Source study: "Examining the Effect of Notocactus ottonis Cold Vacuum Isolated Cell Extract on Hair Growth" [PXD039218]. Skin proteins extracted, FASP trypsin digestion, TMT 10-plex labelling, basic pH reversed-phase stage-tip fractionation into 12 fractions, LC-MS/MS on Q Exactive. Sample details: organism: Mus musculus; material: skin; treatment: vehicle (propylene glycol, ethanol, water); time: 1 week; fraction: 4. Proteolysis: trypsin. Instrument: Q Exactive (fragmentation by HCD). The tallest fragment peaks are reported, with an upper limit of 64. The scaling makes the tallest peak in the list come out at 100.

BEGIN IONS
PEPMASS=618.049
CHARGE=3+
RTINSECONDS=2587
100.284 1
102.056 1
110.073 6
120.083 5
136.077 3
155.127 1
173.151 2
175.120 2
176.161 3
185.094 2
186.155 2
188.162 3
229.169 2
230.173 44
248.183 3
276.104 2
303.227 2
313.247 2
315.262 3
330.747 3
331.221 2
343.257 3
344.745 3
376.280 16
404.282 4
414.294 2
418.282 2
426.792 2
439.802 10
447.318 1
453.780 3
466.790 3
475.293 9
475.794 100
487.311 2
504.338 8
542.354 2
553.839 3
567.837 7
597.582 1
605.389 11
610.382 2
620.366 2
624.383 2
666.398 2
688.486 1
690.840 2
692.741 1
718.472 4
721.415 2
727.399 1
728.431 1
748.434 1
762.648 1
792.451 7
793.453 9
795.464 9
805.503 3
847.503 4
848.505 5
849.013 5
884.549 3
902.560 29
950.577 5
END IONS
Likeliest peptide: [+229.1629]-TK[+229.1629]FDPSLTQK[+229.1629]
Confidence: almost certain
Modifications: a TMT 6/10/11-plex tag on the N-terminus, a TMT 6/10/11-plex tag on K2 and a TMT 6/10/11-plex tag on K10 | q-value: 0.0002 | Protein match: Alpha-2-antiplasmin (Serpinf2, Q61247) | Precursor neutral mass: 1851.125 Da
Assignments: Imm-F = 120.083, internal-PS = 185.094, intact tag = 230.173, a(1) = 303.227, b(1) = 331.221, b(2)^2+ = 344.745, y(1) = 376.280, b(3)^2+ = 418.282, b(4)-18^2+ = 466.790, b(4)^2+ = 475.794, y(2)-17 = 487.311, y(2) = 504.338, b(6)^2+ = 567.837, y(3) = 605.389, internal-K[+229.1629]FD = 620.366, b(7)^2+ = 624.383, b(2) = 688.486, y(4) = 718.472, y(5) = 805.503, y(6)-18 = 884.549, y(6) = 902.560, b(4) = 950.577